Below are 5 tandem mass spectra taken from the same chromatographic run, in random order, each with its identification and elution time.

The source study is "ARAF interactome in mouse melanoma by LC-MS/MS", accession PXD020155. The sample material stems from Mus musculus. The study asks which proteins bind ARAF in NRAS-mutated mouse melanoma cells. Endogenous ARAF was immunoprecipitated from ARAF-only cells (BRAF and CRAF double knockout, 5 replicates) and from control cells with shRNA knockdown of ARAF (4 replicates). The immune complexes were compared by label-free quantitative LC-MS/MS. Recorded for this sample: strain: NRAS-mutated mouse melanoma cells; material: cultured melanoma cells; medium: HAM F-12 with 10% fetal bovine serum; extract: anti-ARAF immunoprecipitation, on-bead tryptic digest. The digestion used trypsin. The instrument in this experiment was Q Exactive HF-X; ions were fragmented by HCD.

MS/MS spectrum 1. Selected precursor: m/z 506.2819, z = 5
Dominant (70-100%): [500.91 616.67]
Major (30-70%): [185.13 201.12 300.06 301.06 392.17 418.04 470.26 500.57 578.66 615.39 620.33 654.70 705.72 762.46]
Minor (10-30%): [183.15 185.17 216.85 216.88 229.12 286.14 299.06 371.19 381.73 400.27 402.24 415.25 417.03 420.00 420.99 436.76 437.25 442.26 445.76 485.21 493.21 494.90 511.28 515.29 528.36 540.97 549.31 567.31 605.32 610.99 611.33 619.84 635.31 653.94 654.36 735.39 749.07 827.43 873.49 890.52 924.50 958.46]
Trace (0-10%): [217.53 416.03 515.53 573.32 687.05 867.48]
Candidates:
  ALVEGPLNNLRESLMQFSKPRK (prob. 99%)
Labelled peaks:
  185.13 b_2
  286.14 internal VEG
  381.73 y_6++
  400.27 y_3
  436.76 y_7-H2O++
  437.25 y_7-NH3++
  442.26 a_5
  445.76 y_7++
  470.26 b_5
  511.28 y_8++
  528.36 y_4
  567.31 b_6
  578.66 y_14+++
  615.39 y_5
  616.67 y_15+++
  654.36 y_16+++
  654.70 y_16+++ isotope
  705.72 y_18+++
  762.46 y_6
  867.48 y_14++
  873.49 y_7-NH3
  890.52 y_7
  924.50 y_15++
RT: 70.2 min

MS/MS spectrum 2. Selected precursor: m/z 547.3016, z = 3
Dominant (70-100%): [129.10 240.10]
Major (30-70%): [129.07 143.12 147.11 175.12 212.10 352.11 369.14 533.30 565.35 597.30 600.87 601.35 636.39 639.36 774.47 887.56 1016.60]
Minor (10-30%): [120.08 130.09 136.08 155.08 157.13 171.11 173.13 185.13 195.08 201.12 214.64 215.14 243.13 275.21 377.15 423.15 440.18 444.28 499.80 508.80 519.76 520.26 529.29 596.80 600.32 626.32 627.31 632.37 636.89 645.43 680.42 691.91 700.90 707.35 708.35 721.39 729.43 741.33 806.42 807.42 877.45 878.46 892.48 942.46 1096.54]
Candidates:
  [Gln->pyro-Glu]-QQEAALELEELKKK (prob. 99%)
Labelled peaks:
  129.10 y_1-H2O
  130.09 y_1-NH3
  147.11 y_1
  212.10 a_2
  240.10 b_2
  275.21 y_2
  352.11 b_3-NH3
  369.14 b_3
  423.15 b_4-NH3
  440.18 b_4
  444.28 y_7++
  499.80 y_8-H2O++
  508.80 y_8++
  565.35 y_9++
  600.87 y_10++
  645.43 y_5
  691.91 y_12-H2O++
  700.90 y_12++
  774.47 y_6
  887.56 y_7
  1016.60 y_8
RT: 52.9 min

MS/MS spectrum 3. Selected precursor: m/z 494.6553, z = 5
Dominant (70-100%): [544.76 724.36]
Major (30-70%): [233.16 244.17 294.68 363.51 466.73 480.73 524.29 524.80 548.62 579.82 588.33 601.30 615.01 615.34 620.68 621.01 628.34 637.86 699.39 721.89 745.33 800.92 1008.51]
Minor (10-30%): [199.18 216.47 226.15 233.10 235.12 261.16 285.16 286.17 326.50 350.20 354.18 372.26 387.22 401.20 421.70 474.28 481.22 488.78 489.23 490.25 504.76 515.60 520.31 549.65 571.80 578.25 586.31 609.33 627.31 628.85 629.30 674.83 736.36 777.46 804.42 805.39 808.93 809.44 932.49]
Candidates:
  MVRHPDSHQLFIGNLPHEVDK (prob. 99%)
Labelled peaks:
  285.16 internal IGN
  354.18 y_6-NH3++
  363.51 b_9+++
  387.22 b_3
  401.20 b_10+++
  480.73 b_8++
  490.25 y_4
  504.76 y_9++
  544.76 b_9++
  578.25 internal PHEVD
  601.30 b_10++
  627.31 y_5
  674.83 b_11++
  724.36 y_6
  736.36 b_6
  805.39 b_7-H2O
  1008.51 y_9
RT: 44.2 min

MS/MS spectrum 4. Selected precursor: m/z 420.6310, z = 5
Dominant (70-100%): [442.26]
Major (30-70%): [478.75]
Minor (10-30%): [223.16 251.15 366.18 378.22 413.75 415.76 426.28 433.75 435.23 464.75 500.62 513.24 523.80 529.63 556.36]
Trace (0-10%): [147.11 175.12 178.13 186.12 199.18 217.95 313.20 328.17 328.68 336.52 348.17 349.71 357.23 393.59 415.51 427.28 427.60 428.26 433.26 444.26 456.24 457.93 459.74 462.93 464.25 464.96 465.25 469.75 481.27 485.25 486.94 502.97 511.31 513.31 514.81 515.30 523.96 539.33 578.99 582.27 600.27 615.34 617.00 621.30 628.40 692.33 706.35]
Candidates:
  HIDFSLRSPYGGGRPGRVK (prob. 99%)
Labelled peaks:
  147.11 y_1
  186.12 y_5+++
  223.16 a_2
  251.15 b_2
  313.20 internal GRV
  328.17 internal GGGR
  348.17 b_3-H2O
  357.23 internal SLR
  366.18 b_3
  413.75 y_8++
  433.75 y_9-NH3++
  435.23 b_7++
  442.26 y_9++
  444.26 internal SLRS
  462.93 y_13+++
  469.75 b_8-H2O++
  478.75 b_8++
  485.25 a_4
  500.62 y_14+++
  513.24 b_4
  523.80 y_10++
  529.63 y_15+++
  539.33 y_5-NH3
  556.36 y_5
  582.27 b_5-H2O
  600.27 b_5
  617.00 y_17+++
RT: 37.1 min

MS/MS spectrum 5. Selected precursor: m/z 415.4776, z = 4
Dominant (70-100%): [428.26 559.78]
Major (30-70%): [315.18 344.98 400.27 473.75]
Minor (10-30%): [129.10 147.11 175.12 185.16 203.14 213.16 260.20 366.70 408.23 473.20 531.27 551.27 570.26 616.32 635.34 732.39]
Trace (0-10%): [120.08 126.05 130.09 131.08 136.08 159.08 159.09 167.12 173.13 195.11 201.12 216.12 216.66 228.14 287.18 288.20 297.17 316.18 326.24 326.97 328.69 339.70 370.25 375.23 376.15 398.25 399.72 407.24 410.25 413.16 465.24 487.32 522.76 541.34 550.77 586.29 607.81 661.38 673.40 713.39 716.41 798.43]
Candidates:
  RASLLGDMHFRSLR (prob. 99%)
Labelled peaks:
  120.08 immonium F
  131.08 internal AS-CO
  159.08 internal AS
  173.13 internal SL-CO
  175.12 y_1
  201.12 internal SL
  228.14 b_2
  287.18 a_3
  288.20 y_2
  297.17 b_3-H2O
  315.18 b_3
  316.18 y_7+++
  339.70 y_5++
  375.23 y_3
  399.72 y_6-NH3++
  400.27 a_4
  408.23 y_6++
  410.25 b_4-H2O
  428.26 b_4
  465.24 y_7-NH3++
  473.75 y_7++
  522.76 y_8-NH3++
  531.27 y_8++
  541.34 b_5
  550.77 y_9-H2O++
  551.27 y_9-NH3++
  559.78 y_9++
  607.81 y_10-NH3++
  616.32 y_10++
  661.38 y_5-NH3
  713.39 b_7
  798.43 y_6-NH3
RT: 45.3 min